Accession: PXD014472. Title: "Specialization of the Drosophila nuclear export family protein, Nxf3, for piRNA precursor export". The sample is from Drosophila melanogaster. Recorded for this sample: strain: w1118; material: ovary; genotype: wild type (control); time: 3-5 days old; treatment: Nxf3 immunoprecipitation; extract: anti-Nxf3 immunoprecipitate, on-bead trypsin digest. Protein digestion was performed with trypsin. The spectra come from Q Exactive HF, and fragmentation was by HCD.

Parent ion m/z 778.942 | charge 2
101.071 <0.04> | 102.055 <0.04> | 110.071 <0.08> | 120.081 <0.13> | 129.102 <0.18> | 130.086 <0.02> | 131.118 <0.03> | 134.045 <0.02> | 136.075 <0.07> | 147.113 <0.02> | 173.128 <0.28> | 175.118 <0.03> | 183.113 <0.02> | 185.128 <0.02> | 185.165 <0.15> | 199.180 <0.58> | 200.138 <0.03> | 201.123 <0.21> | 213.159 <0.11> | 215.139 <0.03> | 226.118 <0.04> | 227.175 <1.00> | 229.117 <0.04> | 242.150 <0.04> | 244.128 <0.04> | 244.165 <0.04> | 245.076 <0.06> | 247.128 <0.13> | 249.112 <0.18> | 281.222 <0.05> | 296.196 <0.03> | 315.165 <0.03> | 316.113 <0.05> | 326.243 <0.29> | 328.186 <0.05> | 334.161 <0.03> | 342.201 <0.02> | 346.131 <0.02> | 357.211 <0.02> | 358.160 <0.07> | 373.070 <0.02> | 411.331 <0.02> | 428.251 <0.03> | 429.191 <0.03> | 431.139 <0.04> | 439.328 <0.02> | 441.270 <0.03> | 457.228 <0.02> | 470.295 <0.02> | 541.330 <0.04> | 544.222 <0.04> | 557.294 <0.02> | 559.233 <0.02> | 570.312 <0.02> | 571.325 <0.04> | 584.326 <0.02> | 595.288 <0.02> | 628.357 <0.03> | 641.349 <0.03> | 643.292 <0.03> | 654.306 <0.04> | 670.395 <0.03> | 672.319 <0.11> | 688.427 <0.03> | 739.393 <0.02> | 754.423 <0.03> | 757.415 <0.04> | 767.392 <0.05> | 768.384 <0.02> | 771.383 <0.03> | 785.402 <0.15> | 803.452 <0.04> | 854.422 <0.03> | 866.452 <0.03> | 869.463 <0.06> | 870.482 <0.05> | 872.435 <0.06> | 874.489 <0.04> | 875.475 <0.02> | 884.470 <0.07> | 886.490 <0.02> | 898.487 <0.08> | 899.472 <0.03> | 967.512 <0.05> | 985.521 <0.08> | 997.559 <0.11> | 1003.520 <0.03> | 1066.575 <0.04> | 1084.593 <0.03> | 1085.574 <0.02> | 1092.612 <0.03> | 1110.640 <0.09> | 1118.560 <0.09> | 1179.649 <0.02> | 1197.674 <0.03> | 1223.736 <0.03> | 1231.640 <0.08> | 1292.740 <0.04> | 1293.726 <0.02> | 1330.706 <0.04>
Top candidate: ILVLDEADKLLSLD
Estimated confidence: near certain
Modifications: none; Calculated mass: 1555.8709 Da; Share of listed intensity explained: 62%; Bond coverage: 12 of 13; Protein: ATP-dependent RNA helicase me31b (me31B, P23128); Protein positions: 203-216; Species: Drosophila melanogaster; Precursor neutral mass: 1555.869 Da; Order not fixed by the main ion series: none
Marked peaks: 102.055 (imm E); 134.045 (y1); 173.128 (internal LS-CO); 183.113 (internal LS-H2O); 185.165 (internal LV-CO); 199.180 (a2); 201.123 (internal LS); 213.159 (internal LV); 227.175 (b2); 229.117 (y2-H2O); 244.128 (internal DK); 245.076 (internal DE); 247.128 (y2); 315.165 (internal ADK); 316.113 (internal DEA); 326.243 (b3); 328.186 (internal VLD); 334.161 (y3); 357.211 (internal DKL); 358.160 (internal LDE); 411.331 (a4); 428.251 (internal ADKL); 431.139 (internal DEAD); 439.328 (b4); 441.270 (internal LVLD); 457.228 (internal VLDE); 470.295 (internal DKLL); 688.427 (y6); 803.452 (y7); 869.463 (b8); 874.489 (y8); 985.521 (y9-H2O); 997.559 (b9); 1003.520 (y9); 1110.640 (b10); 1118.560 (y10); 1223.736 (b11); 1231.640 (y11); 1292.740 (b12-H2O); 1293.726 (b12-NH3); 1330.706 (y12)